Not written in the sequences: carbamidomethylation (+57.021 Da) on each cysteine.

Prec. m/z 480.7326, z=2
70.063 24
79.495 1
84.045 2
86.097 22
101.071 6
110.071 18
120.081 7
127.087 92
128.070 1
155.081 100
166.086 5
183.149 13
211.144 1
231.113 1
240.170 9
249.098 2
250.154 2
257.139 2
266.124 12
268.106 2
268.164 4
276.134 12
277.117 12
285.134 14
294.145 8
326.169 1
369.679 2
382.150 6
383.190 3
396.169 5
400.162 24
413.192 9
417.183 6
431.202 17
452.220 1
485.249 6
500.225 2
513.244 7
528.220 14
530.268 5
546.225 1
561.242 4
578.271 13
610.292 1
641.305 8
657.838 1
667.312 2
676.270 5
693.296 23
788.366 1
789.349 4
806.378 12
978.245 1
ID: GPIDFHQF
Assignment confidence: confident, 99%
Modifications: none | Chemical formula: C46H61N11O12 | Calculated monoisotopic mass: 959.4501 Da | Precursor error: +0.6 ppm | Backbone bonds with an ion: 7 of 7 | From protein: Thioredoxin domain-containing protein (SMACR_07435, A0A8S8ZLW2) | Protein's organism: Sordaria macrospora | Specificity: one end was not made by the enzyme
Identified fragments:
- y1, 166.086
- y2, 294.145
- y3, 431.202
- y4, 578.271
- y5, 693.296
- y6, 806.378
- y7^2, 452.220
- b2, 155.081
- b3, 268.164
- b4, 383.190
- b6, 667.312
- y2-18, 276.134
- y2-17, 277.117
- y3-18, 413.192
- y4-17, 561.242
- y5-17, 676.270
- y6-18, 788.366
- y6-17, 789.349
- b3-18, 250.154
- a2, 127.087
- a3, 240.170
- int PI-28, 183.149
- int PI, 211.144
- int FH-28, 257.139
- int HQ, 266.124
- int FH, 285.134
- int PID, 326.169
- int DFH, 400.162
- int IDFH, 513.244
- int DFHQ, 528.220
- int PIDFH, 610.292
- immonium P, 70.063
- immonium Q-17, 84.045
- immonium L/I, 86.097
- immonium Q, 101.071
- immonium H, 110.071
- immonium F, 120.081

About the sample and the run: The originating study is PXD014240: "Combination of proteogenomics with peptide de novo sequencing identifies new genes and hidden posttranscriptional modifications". Sample source (organism): Sordaria macrospora. Recorded for this sample: strain: R19027 (wild type); genotype: wild type; genome: PRJNA391581; material: mycelium; time: 7 days; medium: BMM liquid medium; method: trypsin digestion, pH 8. Protein cleavage by trypsin.